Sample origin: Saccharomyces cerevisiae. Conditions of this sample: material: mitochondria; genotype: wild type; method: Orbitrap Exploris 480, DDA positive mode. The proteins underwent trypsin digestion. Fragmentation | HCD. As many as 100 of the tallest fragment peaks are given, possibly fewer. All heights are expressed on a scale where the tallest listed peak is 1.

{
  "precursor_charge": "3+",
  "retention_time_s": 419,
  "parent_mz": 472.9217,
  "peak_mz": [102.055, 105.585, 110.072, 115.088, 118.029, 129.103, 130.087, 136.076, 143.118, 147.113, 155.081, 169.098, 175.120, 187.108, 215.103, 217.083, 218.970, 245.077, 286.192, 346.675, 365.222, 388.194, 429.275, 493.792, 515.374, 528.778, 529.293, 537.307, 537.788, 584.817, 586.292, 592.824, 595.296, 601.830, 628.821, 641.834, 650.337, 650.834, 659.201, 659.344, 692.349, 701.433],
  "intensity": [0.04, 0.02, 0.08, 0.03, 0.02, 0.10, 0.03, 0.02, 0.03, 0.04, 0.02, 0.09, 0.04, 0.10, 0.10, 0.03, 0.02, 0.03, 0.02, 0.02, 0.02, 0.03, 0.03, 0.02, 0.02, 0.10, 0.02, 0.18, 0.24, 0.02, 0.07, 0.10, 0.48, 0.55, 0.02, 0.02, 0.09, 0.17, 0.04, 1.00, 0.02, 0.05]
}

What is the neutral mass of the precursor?
It is 1415.743 Da, since (m/z − 1.00728) × 3 gives that value.

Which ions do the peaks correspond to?
y11++ at 659.344 | y10++ at 601.830 | y9++ at 537.307 | y11-NH3++ at 650.834 | a2 at 187.108 | y1-H2O at 129.103 | b2 at 215.103 | y10-H2O++ at 592.824 | y11-H2O++ at 650.337 | y6 at 701.433 | y1 at 147.113 | immonium E at 102.055 | y1-NH3 at 130.087 | ES internal at 217.083 | DE internal at 245.077 | y7++ at 429.275 | y8++ at 493.792 | y2-NH3 at 286.192

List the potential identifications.
- VDESERGEVLRK (near certain)

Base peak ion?
For m/z 659.344, the assignment is y11++: the last 11 residues (DESERGEVLRK), charge 2+.